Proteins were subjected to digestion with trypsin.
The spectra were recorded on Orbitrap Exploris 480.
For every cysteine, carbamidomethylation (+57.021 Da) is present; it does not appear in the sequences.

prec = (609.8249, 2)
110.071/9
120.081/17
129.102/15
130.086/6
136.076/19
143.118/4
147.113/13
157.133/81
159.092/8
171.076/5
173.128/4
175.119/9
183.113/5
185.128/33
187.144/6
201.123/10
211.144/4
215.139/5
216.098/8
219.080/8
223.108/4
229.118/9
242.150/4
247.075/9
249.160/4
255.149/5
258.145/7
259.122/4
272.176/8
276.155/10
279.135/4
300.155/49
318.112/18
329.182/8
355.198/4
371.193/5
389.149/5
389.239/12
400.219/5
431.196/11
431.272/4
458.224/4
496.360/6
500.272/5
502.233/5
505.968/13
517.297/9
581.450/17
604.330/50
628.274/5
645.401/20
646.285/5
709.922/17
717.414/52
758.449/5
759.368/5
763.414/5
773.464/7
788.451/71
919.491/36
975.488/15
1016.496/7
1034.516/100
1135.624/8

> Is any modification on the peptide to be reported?
No.

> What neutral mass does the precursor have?
Computed: 1217.635 Da. Method: (m/z − 1.00728) × 2.

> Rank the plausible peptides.
ALDMALSQIEK
ID confidence: confident

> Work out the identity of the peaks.
y1-H2O 129.102
y1-NH3 130.086
y1 147.113
a2 157.133
LS-CO internal 173.128
LS-H2O internal 183.113
b2 185.128
LS internal 201.123
SQ internal 216.098
DM-CO internal 219.080
LD internal 229.118
QI internal 242.150
DM internal 247.075
y2-H2O 258.145
y2 276.155
b3 300.155
DMA internal 318.112
LSQ internal 329.182
QIE internal 371.193
y3 389.239
ALSQ internal 400.219
b4 431.196
SQIE internal 458.224
y4-NH3 500.272
b5 502.233
y4 517.297
y5 604.330
y6 717.414
y7 788.451
y8 919.491
y9 1034.516

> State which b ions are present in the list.
b2, b3, b4 and b5.